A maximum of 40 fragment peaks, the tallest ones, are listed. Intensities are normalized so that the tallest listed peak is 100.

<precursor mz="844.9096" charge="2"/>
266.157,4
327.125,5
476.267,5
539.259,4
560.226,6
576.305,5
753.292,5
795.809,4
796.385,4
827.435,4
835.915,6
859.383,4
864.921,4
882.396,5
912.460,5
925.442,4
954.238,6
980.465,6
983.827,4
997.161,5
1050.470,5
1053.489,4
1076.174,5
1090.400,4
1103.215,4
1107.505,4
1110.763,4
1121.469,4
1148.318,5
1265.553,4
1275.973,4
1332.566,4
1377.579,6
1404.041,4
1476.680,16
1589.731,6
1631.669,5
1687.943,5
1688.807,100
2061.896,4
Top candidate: VLVGANFEEVAFDEK with a sodium ion in place of a proton (+21.982 Da) (unlocalised) (40%); alternatively something else (60%)
Measured neutral mass: 1687.805 Da
Annotation: 560.226 is y4+ | 859.383 is y7+ | 1377.579 is y12+ | 1589.731 is y14+ | 1688.807 is precursor+

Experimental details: The sample was prepared from Mus musculus. The study asks how loss of the transmembrane protein TMEM232 causes immotile, malformed sperm and male infertility in mice. Sperm from caudal epididymides of three Tmem232 knockout and three wild-type adult mice were compared by TMT-labelled quantitative proteomics. Recorded for this sample: material: sperm from caudal epididymis; time: 8 weeks old; multiplexed genotypes: Tmem232 knockout and wild type. Protein cleavage by trypsin. Note that the instrument was timsTOF Pro. Fragments with a clear isotope pattern were recalculated as singly charged ions.